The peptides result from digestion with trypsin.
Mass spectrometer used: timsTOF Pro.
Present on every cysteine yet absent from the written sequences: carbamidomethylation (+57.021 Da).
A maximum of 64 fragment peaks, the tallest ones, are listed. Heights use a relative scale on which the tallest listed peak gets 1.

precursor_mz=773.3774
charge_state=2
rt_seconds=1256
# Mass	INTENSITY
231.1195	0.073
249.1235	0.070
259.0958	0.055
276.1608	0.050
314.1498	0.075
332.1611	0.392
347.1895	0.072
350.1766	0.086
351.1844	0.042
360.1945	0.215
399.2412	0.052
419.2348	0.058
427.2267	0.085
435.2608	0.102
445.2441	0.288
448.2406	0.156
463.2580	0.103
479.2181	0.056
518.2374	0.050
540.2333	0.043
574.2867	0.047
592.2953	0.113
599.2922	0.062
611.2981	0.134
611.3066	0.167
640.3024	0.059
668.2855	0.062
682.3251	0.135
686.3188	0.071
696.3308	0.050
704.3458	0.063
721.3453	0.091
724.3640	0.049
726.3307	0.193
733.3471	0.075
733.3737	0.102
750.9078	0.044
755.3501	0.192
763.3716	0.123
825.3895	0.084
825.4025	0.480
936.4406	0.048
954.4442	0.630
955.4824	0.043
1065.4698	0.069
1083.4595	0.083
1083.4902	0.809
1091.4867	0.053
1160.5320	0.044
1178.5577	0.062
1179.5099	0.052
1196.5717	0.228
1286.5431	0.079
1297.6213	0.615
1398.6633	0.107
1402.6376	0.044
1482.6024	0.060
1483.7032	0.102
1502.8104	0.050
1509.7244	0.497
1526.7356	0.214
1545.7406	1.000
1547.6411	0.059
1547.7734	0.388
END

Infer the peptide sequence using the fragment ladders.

Precursor m/z = 773.3774, charge = 2+, neutral mass = 1544.740 Da.

y series, C-terminal end first, starting from the mass of water plus a proton (19.018):
y2 276.1608: +257.1430 = possibly E + K, or R + T (order not shown)
y3 347.1895: +71.0287 = A
y4 448.2406: +101.0511 = T
y5 611.3066: +163.0660 = Y
y6 726.3307: +115.0241 = D
y7 825.4025: +99.0718 = V
y8 954.4442: +129.0417 = E
y9 1083.4902: +129.0460 = E
y10 1196.5717: +113.0815 = L/I
y11 1297.6213: +101.0496 = T
y12 1398.6633: +101.0420 = T
From: last y ion; to: whole peptide (MH+); difference: 147.08 = F

b ladder from the N-terminus, baseline proton = 1.007:
b2 249.1235: +248.1162 = possibly F + T (order not shown)
b3 350.1766: +101.0531 = T
b4 463.2580: +113.0814 = L/I
b5 592.2953: +129.0373 = E
b6 721.3453: +129.0500 = E

These singly charged ions give only part of the sequence: FTTLEEVDYTA(257.1430 Da). I and L are not distinguished.

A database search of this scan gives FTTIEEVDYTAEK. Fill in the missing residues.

The gap of 257.1430 is EK, calculated 257.138.
Peptide mass: 1544.725 Da (calculated).

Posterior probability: 0.99
Assigned peaks:
m/z 249.1235: b2
m/z 259.0958: int(EE)
m/z 276.1608: y2
m/z 332.1611: b3-H2O
m/z 347.1895: y3
m/z 350.1766: b3
m/z 435.2608: a4
m/z 445.2441: b4-H2O
m/z 448.2406: y4
m/z 463.2580: b4
m/z 479.2181: int(VDYT)
m/z 574.2867: b5-H2O
m/z 592.2953: b5
m/z 611.3066: y5
m/z 640.3024: y11-H2O^2+
m/z 721.3453: b6
m/z 726.3307: y6
m/z 825.4025: y7
m/z 936.4406: y8-H2O
m/z 954.4442: y8
m/z 1065.4698: y9-H2O
m/z 1083.4902: y9
m/z 1178.5577: y10-H2O
m/z 1196.5717: y10
m/z 1297.6213: y11
m/z 1398.6633: y12
m/z 1545.7406: prec